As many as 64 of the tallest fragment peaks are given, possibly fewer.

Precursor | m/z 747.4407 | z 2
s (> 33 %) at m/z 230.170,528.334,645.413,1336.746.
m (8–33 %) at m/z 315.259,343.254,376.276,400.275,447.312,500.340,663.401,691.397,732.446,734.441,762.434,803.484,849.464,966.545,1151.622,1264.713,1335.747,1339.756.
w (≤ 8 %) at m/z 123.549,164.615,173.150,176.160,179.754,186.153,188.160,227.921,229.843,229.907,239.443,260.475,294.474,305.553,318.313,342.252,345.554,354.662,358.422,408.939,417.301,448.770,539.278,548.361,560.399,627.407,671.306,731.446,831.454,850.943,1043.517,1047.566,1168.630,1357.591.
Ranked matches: {"(tmt)-LGQYASPTAK(tmt)": "99%"}
Mods: a TMT 6/10/11-plex tag on the N-terminus and a TMT 6/10/11-plex tag on K10 | Formula: C62[13C]8H114N14[15N]2O19 | Bonds covered: 9 of 9 | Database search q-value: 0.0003 | Order not fixed by the main ion series: none
Interpreted peaks: 230.17 is intact tag, 315.26 is a1, 343.25 is b1, 376.28 is y1, 400.28 is b2, 447.31 is y2, 500.34 is a3, 528.33 is b3, 548.36 is y3, 627.41 is y4-H2O, 645.41 is y4, 663.40 is a4, 691.40 is b4, 732.45 is y5, 734.44 is a5, 762.43 is b5, 803.48 is y6, 831.45 is b6-H2O, 849.46 is b6, 966.55 is y7, 1047.57 is b8, 1151.62 is y9

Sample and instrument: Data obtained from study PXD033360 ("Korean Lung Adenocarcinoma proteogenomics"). This one is from Homo sapiens. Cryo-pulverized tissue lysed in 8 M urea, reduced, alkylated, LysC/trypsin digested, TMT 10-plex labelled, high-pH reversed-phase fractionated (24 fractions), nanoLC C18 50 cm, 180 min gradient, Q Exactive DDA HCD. Sample conditions: material: lung tissue; clinical group: never-smoker lung adenocarcinoma without EGFR or ALK alteration; extract: tryptic peptides, high-pH reversed-phase fraction, global proteome; fraction: 12. Protein cleavage by trypsin. Instrument used: Q Exactive. Fragmentation used: HCD.